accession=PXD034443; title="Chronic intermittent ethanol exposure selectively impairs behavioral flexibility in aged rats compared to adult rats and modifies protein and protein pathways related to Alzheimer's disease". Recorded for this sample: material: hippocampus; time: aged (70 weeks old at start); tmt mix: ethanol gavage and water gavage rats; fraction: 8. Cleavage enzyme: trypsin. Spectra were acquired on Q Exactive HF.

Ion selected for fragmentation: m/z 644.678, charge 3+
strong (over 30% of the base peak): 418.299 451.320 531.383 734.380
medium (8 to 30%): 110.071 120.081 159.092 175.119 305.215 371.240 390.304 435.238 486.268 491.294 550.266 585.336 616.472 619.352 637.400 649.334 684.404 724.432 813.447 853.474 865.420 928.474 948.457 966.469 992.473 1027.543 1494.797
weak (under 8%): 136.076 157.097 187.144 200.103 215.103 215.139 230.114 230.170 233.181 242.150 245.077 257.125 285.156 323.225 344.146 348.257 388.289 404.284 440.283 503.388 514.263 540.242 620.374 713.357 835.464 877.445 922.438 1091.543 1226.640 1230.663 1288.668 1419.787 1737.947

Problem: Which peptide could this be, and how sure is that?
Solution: (tmtpro)-WQDMTLESWK(tmtpro) 0.99

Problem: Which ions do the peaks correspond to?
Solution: 451.320 [y1] | 637.400 [y2] | 724.432 [y3] | 853.474 [y4] | 491.294 [b1] | 619.352 [b2] | 734.380 [b3] | 865.420 [b4] | 966.469 [b5] | 620.374 [y2-17] | 835.464 [y4-18] | 948.457 [b5-18] | 159.092 [imm W] | 305.215 [cleaved tag]